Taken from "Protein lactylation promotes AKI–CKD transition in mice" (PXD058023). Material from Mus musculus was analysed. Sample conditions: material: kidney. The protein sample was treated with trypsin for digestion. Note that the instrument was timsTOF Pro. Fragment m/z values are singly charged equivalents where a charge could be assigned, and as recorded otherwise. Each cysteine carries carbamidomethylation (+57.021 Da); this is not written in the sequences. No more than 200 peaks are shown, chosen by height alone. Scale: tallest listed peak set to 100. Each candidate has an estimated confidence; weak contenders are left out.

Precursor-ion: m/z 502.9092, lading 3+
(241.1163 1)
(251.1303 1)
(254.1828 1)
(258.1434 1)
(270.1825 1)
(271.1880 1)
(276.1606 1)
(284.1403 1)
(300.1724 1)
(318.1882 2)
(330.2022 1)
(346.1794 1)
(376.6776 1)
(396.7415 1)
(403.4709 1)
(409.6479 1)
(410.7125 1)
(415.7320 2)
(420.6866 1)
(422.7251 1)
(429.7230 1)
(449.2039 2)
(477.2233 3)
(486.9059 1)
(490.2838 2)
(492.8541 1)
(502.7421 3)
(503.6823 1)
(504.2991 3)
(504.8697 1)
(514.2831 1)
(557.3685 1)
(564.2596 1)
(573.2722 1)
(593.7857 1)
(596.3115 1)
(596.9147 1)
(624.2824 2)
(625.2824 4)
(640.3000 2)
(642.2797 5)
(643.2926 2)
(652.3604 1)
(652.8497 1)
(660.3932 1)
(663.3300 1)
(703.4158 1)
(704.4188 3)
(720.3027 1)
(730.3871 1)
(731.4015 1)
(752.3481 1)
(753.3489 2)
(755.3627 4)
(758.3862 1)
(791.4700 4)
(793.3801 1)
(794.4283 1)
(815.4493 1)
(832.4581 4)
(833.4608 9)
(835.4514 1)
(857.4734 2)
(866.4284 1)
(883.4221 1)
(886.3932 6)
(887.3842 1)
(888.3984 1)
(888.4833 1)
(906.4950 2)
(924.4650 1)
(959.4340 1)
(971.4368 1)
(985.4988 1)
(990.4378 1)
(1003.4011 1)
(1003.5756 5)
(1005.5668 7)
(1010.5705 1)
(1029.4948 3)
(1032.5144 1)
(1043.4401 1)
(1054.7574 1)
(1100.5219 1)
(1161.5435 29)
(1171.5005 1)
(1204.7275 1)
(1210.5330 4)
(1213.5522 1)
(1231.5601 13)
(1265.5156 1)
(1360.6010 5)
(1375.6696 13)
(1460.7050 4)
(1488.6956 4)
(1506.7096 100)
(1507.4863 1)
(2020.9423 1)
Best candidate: MK(hib)MFQLHNDEK
ID confidence: strong
Not ruled out: none close
Mods: hydroxyisobutyrylation on K2
Calculated monoisotopic mass: 1505.7007 Da
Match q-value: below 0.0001
Source protein: Acyl-coenzyme A thioesterase 9, mitochondrial (Acot9, Q9R0X4)
Species: Mus musculus
Neutral mass: 1505.706 Da
Peak labels: 258.1434: y_2-H2O, 276.1606: y_2, 318.1882: a_2, 346.1794: b_2, 376.6776: b_5++, 477.2233: b_3, 624.2824: b_4, 642.2797: y_5, 752.3481: b_5, 755.3627: y_6, 883.4221: y_7, 1161.5435: y_9, 1213.5522: b_9-H2O, 1231.5601: b_9, 1360.6010: b_10, 1375.6696: y_10, 1506.7096: parent